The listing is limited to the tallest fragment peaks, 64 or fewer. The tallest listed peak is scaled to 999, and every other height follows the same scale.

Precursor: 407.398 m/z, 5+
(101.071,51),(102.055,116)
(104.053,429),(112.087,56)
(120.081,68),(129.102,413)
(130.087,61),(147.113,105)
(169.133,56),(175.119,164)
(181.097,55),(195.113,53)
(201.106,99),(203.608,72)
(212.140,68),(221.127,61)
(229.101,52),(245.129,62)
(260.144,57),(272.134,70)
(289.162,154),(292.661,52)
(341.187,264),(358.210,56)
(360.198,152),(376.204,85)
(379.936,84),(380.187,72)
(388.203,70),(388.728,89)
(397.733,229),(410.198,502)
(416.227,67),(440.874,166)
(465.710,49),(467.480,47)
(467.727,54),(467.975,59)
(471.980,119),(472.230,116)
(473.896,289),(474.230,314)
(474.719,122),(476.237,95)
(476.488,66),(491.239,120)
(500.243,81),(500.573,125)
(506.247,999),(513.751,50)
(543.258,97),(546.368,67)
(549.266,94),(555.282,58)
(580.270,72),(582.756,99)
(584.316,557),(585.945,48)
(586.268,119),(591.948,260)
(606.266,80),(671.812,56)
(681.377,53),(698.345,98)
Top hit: MKQEPVRSEEGRDMANR - high
PTMs: none | Elemental formula: C80H137N29O29S2 | Monoisotopic mass: 2031.9578 Da | Order not fixed by the main ion series: M1-K2, S8-E9, G11-R12
Assignments: 175.12 (y1); 289.16 (y2); 360.20 (y3); 491.24 (y4); 606.27 (y5); 410.20 (y7 2+); 474.72 (y8 2+); 582.76 (y10 2+); 440.87 (y11 3+); 473.90 (y12 3+); 506.25 (y13 3+); 549.27 (y14 3+); 591.95 (y15 3+); 260.14 (b2); 388.20 (b3); 272.13 (y2-NH3); 465.71 (y8-H2O 2+); 698.35 (internal-PVRSEE); 101.07 (immonium Q); 102.06 (immonium E); 104.05 (immonium M); 112.09 (immonium R-NH3); 474.23 (y12 3+ iso1)

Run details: Biological source: Homo sapiens. Experimental condition: material: cell line; strain: PEO1. Protease: trypsin. The experiment used HCD for fragmentation.